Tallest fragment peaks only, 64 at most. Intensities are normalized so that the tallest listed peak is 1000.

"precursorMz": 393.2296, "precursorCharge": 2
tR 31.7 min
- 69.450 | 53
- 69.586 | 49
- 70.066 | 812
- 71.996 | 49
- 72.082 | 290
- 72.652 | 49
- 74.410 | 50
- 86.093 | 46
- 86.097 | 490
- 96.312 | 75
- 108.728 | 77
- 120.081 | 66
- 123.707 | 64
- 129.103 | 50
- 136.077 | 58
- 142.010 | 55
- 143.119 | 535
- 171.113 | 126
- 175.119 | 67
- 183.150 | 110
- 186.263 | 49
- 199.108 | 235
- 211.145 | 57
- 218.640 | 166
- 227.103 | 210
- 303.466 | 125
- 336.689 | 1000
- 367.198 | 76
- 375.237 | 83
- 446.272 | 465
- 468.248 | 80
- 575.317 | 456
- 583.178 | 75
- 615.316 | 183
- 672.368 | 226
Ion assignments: 175.119 = y1, 375.237 = y3, 446.272 = y4, 575.317 = y5, 672.368 = y6, 336.689 = y6++, 211.145 = b2, 183.150 = a2, 199.108 = internal PE-CO, 227.103 = internal PE, 70.066 = P immonium, 86.097 = L/I immonium
Interpretation: LPEALSR
Conf.: 99%
Modifications: none
Error: +0.4 ppm
Cleavages seen: 5 of 6
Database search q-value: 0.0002
Observed mass: 784.445 Da

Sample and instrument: Derived from Drosophila melanogaster. The sample: material: cultured cells; medium: Schneider's Drosophila medium; time: 48 h. Proteolytic enzyme: trypsin. Instrument used: Q Exactive HF. Fragmentation used: HCD.